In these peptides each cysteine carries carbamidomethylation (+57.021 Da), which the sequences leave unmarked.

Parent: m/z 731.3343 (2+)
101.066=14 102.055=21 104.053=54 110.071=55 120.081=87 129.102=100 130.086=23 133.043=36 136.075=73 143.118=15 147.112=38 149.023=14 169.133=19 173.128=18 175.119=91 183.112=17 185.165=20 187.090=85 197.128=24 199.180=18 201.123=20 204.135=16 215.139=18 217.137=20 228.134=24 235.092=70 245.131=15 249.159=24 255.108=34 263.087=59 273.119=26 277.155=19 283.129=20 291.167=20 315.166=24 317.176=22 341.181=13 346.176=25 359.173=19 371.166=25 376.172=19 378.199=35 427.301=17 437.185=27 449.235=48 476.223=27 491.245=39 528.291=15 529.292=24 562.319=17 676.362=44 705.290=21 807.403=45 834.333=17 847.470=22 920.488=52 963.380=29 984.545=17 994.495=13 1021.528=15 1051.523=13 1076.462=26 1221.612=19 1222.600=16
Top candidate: ANSLIEEGGDWDR (highly likely, 90%)
PTMs: none | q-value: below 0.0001 | Source protein: 26S proteasome non-ATPase regulatory subunit 6 (G4VGE8) | Protein positions: 166-178 | Taxon: Schistosoma mansoni | Measured neutral mass: 1460.654 Da
Peak identities: 175.119 = y1 | 476.223 = y3 | 705.290 = y6 | 834.333 = y7 | 963.380 = y8 | 1076.462 = y9 | 273.119 = b3 | 255.108 = b3-H2O | 102.055 = imm. E

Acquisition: Organism: Schistosoma mansoni. The digest was prepared with trypsin.